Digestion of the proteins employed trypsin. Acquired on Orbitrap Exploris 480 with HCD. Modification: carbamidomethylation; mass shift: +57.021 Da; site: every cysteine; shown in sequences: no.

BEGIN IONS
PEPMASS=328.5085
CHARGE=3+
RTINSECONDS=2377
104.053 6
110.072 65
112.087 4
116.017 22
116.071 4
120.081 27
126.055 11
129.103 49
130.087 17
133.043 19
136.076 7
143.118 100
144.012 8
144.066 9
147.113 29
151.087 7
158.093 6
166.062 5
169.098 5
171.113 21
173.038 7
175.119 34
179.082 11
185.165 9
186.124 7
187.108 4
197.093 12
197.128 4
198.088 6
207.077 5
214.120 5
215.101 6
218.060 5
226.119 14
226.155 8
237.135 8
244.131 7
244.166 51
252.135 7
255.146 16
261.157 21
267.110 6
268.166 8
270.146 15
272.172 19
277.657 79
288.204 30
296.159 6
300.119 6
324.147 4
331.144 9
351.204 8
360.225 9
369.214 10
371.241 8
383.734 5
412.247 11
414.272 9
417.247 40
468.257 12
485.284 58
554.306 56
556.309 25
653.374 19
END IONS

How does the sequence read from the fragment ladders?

The precursor m/z of 328.5085 at charge 3+ translates to a neutral mass of 982.504 Da.

y-ion series, C-terminus onward, starting at 19.018 (water plus a proton):
y1 175.119: +156.101 = R
y2 288.204: +113.085 = L/I
y3 417.247: +129.043 = E
y4 554.306: +137.059 = H
y5 653.374: +99.068 = V
From the final y ion to the full peptide (MH+): 330.14 = an unassigned stretch

Starting from a proton (1.007), the b series reads from the N-terminus:
b2 218.060: +217.053 = a gap that fits C(+57.02) + G (order open)
b3 331.144: +113.084 = L/I

Together the steps give {217.053}LVHELR, with each open stretch written as its mass. Leu and Ile weigh the same, so both are written L.

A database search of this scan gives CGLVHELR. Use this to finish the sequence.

C[Carbamidomethyl]G weighs 217.052, for the gap of 217.053.
Whole peptide: calculated 982.502 Da, measured 982.504.

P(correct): 99%
Matched peaks: y4^2 = 277.66 | imm(H) = 110.07 | y4 = 554.31 | y3 = 417.25 | y1 = 175.12 | y2 = 288.20 | y5 = 653.37 | a1 = 133.04 | y7^2 = 412.25 | b3 = 331.14 | y1-NH3 = 158.09 | b2 = 218.06 | y6^2 = 383.73 | imm(R-NH3) = 112.09